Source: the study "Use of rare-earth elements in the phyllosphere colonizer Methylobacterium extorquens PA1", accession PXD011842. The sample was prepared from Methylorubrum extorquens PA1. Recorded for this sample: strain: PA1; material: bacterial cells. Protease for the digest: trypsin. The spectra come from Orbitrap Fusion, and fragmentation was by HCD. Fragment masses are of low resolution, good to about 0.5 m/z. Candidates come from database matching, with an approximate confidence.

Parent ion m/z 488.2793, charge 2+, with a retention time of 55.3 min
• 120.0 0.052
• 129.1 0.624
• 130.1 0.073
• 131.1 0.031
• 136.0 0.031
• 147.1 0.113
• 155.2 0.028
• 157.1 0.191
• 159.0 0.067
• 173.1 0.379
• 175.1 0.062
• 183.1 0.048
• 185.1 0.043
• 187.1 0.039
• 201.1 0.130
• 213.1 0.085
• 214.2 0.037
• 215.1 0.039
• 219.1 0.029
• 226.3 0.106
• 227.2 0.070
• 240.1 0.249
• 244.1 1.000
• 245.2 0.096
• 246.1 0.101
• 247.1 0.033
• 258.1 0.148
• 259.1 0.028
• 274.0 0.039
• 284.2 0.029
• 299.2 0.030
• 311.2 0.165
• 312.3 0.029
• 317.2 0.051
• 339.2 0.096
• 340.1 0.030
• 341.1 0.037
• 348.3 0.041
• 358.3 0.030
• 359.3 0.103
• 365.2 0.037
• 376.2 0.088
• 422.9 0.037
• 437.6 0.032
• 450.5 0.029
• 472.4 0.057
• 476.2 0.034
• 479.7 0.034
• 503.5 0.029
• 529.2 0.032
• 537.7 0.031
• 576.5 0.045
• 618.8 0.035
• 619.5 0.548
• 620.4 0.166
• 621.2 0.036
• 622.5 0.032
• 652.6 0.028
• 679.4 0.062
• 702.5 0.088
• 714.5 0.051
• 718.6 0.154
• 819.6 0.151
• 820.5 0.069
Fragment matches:
* 120.0 = imm. F
* 129.1 = a2
* 147.1 = y1
* 157.1 = b2
* 226.3 = y2-H2O
* 240.1 = b3-H2O
* 244.1 = y2
* 258.1 = b3
* 339.2 = b4-H2O
* 359.3 = y3
* 472.4 = y4
* 619.5 = y5
* 620.4 = y5 isotope
* 714.5 = b7-H2O
* 718.6 = y6
* 819.6 = y7
* 820.5 = y7 isotope
Candidate sequences:
  GVTVFIDPK	confident, 99%
PTMs: none
Mass error: +0.4 ppm
Share of listed intensity explained: 60%
Backbone bonds with an ion: 7 of 8
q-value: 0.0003
Precursor neutral mass: 974.544 Da
Residues the ladder does not order: G1-V2